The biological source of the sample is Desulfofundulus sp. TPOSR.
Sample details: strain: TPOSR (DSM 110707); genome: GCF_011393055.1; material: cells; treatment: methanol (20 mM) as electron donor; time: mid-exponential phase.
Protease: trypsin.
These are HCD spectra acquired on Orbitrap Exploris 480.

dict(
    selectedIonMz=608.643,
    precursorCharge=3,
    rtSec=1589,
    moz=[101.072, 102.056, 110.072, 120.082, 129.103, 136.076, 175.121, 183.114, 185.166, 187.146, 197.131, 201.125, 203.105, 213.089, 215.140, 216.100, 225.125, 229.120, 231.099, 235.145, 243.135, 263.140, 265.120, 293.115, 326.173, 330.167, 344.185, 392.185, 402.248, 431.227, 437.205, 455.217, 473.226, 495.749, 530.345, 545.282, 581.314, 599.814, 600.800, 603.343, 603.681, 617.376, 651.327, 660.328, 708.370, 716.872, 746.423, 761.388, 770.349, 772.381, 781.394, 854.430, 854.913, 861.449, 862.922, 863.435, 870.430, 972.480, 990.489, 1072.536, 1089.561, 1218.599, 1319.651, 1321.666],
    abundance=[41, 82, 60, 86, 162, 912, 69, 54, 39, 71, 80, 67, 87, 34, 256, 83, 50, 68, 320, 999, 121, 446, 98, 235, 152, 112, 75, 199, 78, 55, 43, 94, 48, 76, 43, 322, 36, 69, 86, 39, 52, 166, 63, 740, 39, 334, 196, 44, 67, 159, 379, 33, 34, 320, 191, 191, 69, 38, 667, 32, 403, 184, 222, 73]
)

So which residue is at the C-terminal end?
It is arginine (R).

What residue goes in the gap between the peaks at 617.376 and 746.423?
Here the gap is 129.047, a match for glutamate (E) with its residue mass of 129.043.

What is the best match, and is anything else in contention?
IYEISEVEDESKNLR (95%)

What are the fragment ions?
| m/z | ion |
|---|---|
| 102.056 | Imm-E |
| 136.076 | Imm-Y |
| 175.121 | y1 |
| 330.167 | internal EIS |
| 402.248 | y3 |
| 431.227 | y7(2+) |
| 495.749 | y8(2+) |
| 530.345 | y4 |
| 545.282 | y9(2+) |
| 600.800 | y10-18(2+) |
| 617.376 | y5 |
| 746.423 | y6 |
| 861.449 | y7 |
| 972.480 | y8-18 |
| 990.489 | y8 |
| 1072.536 | y9-17 |
| 1089.561 | y9 |
| 1218.599 | y10 |

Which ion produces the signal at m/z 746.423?
mz=746.423; ion=y6; description=the last 6 residues (ESKNLR), charge 1+

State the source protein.
Heterodisulfide reductase subunit A (SAMN02745219_00967, A0A1M6DM15, Desulfofundulus thermosubterraneus), residues 311 to 325.

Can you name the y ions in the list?
y1, y3, y4, y5, y6, y7, y8, y9 and y10.

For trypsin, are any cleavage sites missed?
The enzyme failed to cut after K12, giving a count of 1.